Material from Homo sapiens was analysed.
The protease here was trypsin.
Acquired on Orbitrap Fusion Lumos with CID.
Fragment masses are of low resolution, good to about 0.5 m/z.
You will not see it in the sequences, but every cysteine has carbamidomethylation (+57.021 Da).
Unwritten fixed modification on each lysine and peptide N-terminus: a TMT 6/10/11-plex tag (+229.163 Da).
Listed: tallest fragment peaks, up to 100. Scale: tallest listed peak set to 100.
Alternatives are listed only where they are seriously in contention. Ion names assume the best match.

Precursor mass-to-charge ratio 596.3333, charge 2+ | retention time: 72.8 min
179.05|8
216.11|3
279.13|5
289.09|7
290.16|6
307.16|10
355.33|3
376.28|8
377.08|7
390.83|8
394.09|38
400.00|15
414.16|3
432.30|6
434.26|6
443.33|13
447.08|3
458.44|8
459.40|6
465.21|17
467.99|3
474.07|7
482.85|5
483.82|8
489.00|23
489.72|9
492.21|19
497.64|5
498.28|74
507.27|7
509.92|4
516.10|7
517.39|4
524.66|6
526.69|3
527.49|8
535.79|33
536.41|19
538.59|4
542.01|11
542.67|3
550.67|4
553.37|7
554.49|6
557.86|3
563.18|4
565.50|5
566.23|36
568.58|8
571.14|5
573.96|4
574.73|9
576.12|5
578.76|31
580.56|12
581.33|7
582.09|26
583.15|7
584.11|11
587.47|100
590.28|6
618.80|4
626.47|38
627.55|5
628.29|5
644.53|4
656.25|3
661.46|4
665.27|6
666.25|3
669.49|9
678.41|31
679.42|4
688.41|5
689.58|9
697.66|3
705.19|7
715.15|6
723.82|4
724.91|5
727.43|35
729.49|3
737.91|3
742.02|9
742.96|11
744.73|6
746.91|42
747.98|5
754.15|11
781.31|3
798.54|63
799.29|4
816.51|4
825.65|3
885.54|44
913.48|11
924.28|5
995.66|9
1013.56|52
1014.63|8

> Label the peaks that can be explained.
{"y1": 179.05, "y2-18": 289.09, "y2": 307.16, "y3": 394.09, "y4": 465.21, "b3": 527.49, "y5": 566.23, "parent-18^2": 587.47, "b4": 626.47, "b4 iso1": 627.55, "y6": 665.27, "y6 iso1": 666.25, "b5": 727.43, "b6": 798.54, "b7": 885.54, "b8-18": 995.66, "b8": 1013.56, "b8 iso1": 1014.63}

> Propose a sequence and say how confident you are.
ALLVTASQC (prob. 0.99)

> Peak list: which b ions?
b3, b4, b5, b6, b7 and b8.

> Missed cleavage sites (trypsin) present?
None.

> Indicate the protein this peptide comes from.
Adenylyl cyclase-associated protein 1 (CAP1, Q01518), residues 85 to 93.